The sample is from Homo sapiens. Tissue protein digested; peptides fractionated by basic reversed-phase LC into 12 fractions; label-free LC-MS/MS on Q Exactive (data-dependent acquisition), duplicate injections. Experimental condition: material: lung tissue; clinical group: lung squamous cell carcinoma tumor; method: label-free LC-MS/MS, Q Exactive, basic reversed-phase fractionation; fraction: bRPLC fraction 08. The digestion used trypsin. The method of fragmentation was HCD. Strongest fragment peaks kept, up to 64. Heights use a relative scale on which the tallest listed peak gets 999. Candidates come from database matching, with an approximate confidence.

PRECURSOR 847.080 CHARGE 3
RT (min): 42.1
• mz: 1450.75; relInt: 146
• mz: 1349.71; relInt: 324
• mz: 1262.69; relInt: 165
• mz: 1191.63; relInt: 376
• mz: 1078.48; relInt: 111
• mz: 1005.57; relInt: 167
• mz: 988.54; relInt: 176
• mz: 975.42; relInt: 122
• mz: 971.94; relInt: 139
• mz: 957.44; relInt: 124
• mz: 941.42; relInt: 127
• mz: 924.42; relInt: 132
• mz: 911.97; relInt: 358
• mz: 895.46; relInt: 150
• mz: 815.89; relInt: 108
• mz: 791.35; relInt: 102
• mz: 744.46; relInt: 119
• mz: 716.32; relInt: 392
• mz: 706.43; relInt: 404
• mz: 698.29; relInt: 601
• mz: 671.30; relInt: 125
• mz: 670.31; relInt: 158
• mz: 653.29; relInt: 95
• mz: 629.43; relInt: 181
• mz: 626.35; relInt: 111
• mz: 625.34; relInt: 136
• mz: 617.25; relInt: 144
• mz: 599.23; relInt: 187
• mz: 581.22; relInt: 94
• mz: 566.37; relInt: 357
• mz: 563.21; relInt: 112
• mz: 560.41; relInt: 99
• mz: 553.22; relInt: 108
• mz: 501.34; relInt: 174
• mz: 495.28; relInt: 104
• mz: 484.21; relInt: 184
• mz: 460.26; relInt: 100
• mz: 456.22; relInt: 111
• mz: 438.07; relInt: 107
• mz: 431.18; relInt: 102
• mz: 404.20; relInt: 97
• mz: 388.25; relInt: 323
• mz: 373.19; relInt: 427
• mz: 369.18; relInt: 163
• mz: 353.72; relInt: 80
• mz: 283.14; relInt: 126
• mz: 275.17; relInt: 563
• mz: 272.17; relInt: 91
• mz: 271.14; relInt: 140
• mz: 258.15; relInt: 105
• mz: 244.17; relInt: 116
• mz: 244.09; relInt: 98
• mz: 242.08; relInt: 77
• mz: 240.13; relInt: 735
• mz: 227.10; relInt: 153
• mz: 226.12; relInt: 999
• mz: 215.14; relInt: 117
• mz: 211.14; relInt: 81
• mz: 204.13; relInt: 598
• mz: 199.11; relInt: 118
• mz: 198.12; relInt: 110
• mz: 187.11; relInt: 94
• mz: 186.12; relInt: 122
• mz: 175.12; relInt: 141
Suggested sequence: EKEDDVPQFTSAGENFDKLLAGK as its M+1 isotope 0.90
PTMs: none | Matched intensity: 61% | Backbone bonds with an ion: 13 of 22 | Species: Homo sapiens | Precursor neutral mass: 2538.218 Da (M+1 peak) | Order taken from the database: E1-K2, E3-V6, P7-Q8, S11-A12, G13-E14, N15-F16, G22-K23
Explained peaks:
* 226.12 = int PQ
* 240.13 = b2-18
* 698.29 = b6-18
* 204.13 = y2
* 275.17 = y3
* 373.19 = int PQF
* 716.32 = b6
* 1191.63 = y11
* 911.97 = y17^2
* 1349.71 = y13
* 388.25 = y4
* 599.23 = b5-18
* 484.21 = b4-18
* 629.43 = y6
* 988.54 = y9-17
* 501.34 = y5
* 1005.57 = y9
* 369.18 = b3-18
* 1450.75 = y14
* 941.42 = b8
* 186.12 = y2-18
* 744.46 = y7
* 198.12 = int PQ-28
* 258.15 = b2
* 244.09 = int EN
* 187.11 = y2-17